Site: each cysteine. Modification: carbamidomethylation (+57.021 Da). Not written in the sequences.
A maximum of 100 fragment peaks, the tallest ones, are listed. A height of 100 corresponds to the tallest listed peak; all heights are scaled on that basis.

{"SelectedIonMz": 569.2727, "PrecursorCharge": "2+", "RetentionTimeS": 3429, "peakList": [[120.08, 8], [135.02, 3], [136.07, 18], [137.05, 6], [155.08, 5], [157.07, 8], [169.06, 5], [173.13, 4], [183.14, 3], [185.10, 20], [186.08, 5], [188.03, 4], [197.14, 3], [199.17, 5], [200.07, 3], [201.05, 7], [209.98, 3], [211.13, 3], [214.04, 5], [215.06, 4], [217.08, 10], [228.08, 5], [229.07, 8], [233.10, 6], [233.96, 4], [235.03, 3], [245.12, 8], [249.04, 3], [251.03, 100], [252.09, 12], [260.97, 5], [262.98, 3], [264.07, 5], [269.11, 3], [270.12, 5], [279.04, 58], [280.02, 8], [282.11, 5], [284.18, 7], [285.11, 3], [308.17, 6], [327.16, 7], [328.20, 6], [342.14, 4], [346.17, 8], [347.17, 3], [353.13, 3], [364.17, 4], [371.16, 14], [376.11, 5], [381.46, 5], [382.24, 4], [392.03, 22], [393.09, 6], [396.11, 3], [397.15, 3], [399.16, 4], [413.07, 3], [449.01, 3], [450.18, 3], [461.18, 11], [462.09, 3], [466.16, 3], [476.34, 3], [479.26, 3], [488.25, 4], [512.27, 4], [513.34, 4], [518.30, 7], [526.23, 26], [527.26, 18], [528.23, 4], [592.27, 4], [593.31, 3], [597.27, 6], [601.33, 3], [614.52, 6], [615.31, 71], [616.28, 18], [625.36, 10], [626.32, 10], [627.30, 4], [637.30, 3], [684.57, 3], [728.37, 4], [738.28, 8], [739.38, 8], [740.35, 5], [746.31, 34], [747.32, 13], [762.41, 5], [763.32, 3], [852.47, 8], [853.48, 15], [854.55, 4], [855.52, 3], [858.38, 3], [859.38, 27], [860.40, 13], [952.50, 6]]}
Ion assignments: 155.08 y1, 270.12 y2, 371.16 y3, 518.30 y4, 615.31 y5, 746.31 y6, 859.38 y7, 279.04 b2, 392.03 b3, 353.13 y3-H2O, 597.27 y5-H2O, 260.97 b2-H2O, 251.03 a2, 364.17 a3, 120.08 imm. F, 136.07 imm. Y, 393.09 b3 13C, 616.28 y5 13C, 747.32 y6 13C, 860.40 y7 13C
Peptide: DYLMPFTDK[Label:13C(6)15N(2)], firm
PTMs: a heavy SILAC label on K9
Monoisotopic mass: 1136.5303 Da
Matched intensity: 49%
Backbone bonds with an ion: 7 of 8
Source protein: Probable mannosyltransferase KTR3 (KTR3, P38130)
Taxon: Saccharomyces cerevisiae

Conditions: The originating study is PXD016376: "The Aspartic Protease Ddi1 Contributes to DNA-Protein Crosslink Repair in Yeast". The sample analysed here came from Saccharomyces cerevisiae. Experimental condition: material: chromatin fraction. The protein sample was treated with trypsin for digestion. Recorded with HCD fragmentation (instrument: Orbitrap Fusion). MS2 resolution: low (0.5 m/z tolerance).